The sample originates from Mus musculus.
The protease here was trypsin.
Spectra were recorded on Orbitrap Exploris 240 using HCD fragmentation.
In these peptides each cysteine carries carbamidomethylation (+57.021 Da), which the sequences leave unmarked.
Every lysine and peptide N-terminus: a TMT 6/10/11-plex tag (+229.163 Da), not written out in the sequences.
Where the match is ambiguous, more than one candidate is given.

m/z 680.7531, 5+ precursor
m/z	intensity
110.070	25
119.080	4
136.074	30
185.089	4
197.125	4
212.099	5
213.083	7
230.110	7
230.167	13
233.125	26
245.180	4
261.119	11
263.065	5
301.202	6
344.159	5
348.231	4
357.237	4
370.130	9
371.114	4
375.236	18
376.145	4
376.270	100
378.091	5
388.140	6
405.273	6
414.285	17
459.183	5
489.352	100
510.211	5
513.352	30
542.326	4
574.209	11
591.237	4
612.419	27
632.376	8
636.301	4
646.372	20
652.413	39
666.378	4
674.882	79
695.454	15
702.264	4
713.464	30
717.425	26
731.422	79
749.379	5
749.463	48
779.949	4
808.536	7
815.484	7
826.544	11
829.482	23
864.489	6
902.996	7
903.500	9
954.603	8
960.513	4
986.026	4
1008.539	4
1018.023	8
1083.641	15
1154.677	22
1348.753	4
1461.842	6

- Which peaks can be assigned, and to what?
  y2 at 489.352; y1 at 376.270; b12++ at 731.422; b11++ at 674.882; y4 at 749.463; y3 at 652.413; b3 at 513.352; immonium Y at 136.074; b5 at 713.464; b4 at 612.419; internal PY-CO at 233.125; immonium H at 110.070; b14++ at 829.482; b9 at 1154.677; b10++ at 646.372; y4++ at 375.236; b2 at 414.285; b8 at 1083.641; b5-H2O at 695.454; intact tag at 230.167; b6 at 826.544; internal PVM(+15.99)DD at 574.209; internal PY at 261.119; b15++ isotope at 903.500; b17++ at 1018.023; b7 at 954.603; internal QT at 230.110; b6-H2O at 808.536; b15++ at 902.996; internal DP at 213.083; b1 at 301.202; y5 at 864.489; internal QGSD at 388.140; b12 at 1461.842; internal PVM(+15.99) at 344.159; internal M(+15.99)DD at 378.091; internal M(+15.99)D at 263.065; internal PVM(+15.99)D at 459.183; internal QT-H2O at 212.099; y7 at 1008.539; internal PV at 197.125; b16++ at 960.513; b13++ at 779.949; internal DP-CO at 185.089; internal PVM(+15.99)DDQ at 702.264; internal DPY at 376.145; y2++ at 245.180; b11 at 1348.753

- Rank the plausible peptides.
  ALVVTIQEAHGLPVM(+15.99)DDQTQGSDPYIK
Estimated confidence: high

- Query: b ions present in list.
  b1, b2, b3, b4, b5, b6, b7, b8, b9, b10, b11, b12, b13, b14, b15, b16 and b17.

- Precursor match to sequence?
  From the calculated m/z, 680.7632, an error of -14.9 ppm follows.

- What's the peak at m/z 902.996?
  For m/z 902.996, the assignment is b15++: the first 15 residues (ALVVTIQEAHGLPVM), charge 2+.